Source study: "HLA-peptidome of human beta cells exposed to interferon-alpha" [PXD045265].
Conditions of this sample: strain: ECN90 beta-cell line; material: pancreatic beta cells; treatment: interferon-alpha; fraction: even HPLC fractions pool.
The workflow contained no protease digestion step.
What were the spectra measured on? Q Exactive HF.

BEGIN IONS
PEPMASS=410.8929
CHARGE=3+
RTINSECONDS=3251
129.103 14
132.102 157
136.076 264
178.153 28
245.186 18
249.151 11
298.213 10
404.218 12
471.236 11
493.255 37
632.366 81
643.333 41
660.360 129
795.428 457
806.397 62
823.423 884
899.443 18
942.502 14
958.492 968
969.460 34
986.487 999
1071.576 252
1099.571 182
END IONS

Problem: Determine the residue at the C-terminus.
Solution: It is leucine or isoleucine (L/I).

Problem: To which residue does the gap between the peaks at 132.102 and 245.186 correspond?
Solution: That is a gap of 113.084, so it matches leucine or isoleucine (L/I) (residue mass 113.084).

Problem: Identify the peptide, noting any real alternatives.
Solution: RRPSYYYLL - 0.99

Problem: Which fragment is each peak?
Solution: {"y1": 132.102, "Y immonium": 136.076, "y2": 245.186, "b4 2+": 249.151, "a5": 632.366, "b5-NH3": 643.333, "b5": 660.360, "a6": 795.428, "b6-NH3": 806.397, "b6": 823.423, "a7": 958.492, "b7-NH3": 969.460, "b7": 986.487, "a8": 1071.576, "b8": 1099.571}

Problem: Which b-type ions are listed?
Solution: b4, b5, b6, b7 and b8.

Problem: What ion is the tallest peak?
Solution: m/z 986.487 is labelled b7, which refers to the first 7 residues (RRPSYYY), charge 1+.